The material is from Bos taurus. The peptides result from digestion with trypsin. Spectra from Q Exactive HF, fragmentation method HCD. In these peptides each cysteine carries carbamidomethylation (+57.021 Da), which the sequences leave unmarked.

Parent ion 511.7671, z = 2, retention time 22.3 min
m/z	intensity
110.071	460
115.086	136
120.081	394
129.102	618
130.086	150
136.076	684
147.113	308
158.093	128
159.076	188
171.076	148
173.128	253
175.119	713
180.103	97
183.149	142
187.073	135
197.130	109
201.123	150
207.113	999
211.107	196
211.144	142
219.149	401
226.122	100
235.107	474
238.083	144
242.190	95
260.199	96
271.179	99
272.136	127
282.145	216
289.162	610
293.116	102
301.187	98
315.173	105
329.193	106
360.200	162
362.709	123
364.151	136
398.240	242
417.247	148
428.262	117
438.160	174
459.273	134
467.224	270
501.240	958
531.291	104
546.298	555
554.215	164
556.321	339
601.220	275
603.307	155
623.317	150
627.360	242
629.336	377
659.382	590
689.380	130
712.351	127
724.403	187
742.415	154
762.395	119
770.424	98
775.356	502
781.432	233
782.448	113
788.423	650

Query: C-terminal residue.
R, arginine.

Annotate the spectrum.
136.076 immonium Y, 158.093 y1-NH3, 175.119 y1, 207.113 a2, 235.107 b2, 272.136 y2-NH3, 289.162 y2, 360.200 y3, 364.151 b3, 459.273 y4, 546.298 y5, 659.382 y6, 770.424 y7-H2O, 788.423 y7

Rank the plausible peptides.
AYELSVANR
Assignment confidence: very high, 99%
Other candidates: none

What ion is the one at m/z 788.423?
The ion y7 gives the peak at m/z 788.423; it corresponds to the last 7 residues (ELSVANR), charge 1+.

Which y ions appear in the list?
y1, y2, y3, y4, y5, y6 and y7.

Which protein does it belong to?
Serpin domain-containing protein (LOC786410, F1MMS7), residues 131 to 139 (not unique: other genes encoding it, 9).